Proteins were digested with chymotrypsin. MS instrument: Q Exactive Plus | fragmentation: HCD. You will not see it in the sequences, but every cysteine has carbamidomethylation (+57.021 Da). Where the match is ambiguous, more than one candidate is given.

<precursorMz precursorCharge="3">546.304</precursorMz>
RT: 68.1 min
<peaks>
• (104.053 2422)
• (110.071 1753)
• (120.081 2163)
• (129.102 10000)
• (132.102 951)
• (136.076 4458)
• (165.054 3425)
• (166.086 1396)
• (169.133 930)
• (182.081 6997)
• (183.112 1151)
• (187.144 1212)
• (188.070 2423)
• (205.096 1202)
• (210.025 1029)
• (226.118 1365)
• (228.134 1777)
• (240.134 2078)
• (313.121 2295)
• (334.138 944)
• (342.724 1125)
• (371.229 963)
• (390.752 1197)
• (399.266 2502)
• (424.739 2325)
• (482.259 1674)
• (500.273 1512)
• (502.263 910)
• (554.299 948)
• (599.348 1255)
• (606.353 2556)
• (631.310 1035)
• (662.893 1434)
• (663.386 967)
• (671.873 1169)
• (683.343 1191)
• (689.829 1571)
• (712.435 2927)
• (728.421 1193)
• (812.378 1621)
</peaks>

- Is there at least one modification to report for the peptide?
  No, none to report.

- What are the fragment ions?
  * 182.081 = y1
* 313.121 = y2
* 554.299 = y4
* 683.343 = y5
* 812.378 = y6
* 228.134 = b2
* 599.348 = b5
* 712.435 = b6
* 606.353 = b10^2+
* 662.893 = b11^2+
* 728.421 = b12^2+
* 371.229 = internal EKI
* 500.273 = internal LEEK
* 104.053 = imm. M
* 136.076 = imm. Y

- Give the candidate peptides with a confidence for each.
  LNKKDLLEEKIMY (99%)

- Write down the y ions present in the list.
  y1, y2, y4, y5 and y6.

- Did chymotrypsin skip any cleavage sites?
  Yes, 3; the enzyme did not cut after L1, L6 and L7.

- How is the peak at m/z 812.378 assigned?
  The peak at m/z 812.378 belongs to y6, i.e. the last 6 residues (EEKIMY), charge 1+.